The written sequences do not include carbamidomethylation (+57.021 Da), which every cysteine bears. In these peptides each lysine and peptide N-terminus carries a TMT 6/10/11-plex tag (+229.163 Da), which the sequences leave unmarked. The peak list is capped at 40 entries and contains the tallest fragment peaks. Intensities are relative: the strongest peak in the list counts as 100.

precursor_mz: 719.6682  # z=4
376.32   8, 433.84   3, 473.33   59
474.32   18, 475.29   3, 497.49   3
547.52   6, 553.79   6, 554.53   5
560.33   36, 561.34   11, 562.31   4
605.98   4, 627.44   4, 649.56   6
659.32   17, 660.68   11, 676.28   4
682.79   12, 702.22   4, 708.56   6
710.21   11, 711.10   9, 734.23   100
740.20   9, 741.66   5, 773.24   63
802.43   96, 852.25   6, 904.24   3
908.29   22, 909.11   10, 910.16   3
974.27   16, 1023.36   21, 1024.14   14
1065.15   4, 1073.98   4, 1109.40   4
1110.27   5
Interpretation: AAQVPAVNISGLDHVIMVTAVSPK (90%)
PTMs: only the fixed ones
Molecular formula: C123[13C]8H221N31[15N]2O36S
Share of listed intensity explained: 46%
Bonds covered: 7 of 23
Species: Paratrimastix pyriformis
Observed mass: 2874.644 Da
Identified fragments:
376.32,y1
473.33,y2
560.33,y3
659.32,y4
802.43,b14²⁺
908.29,b16²⁺
1023.36,b18²⁺
1109.40,b20²⁺
474.32,y2 M+1
561.34,y3 M+1

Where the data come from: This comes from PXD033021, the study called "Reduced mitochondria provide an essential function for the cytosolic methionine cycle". The sample analysed here came from Paratrimastix pyriformis. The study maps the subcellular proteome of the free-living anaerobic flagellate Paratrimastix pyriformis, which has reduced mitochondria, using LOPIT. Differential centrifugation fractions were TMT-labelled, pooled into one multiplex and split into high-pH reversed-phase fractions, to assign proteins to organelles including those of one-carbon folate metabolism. Proteins were digested with trypsin. Instrument = Orbitrap Fusion; fragmentation = CID. Low-resolution MS/MS; allow 0.5 m/z on fragment masses.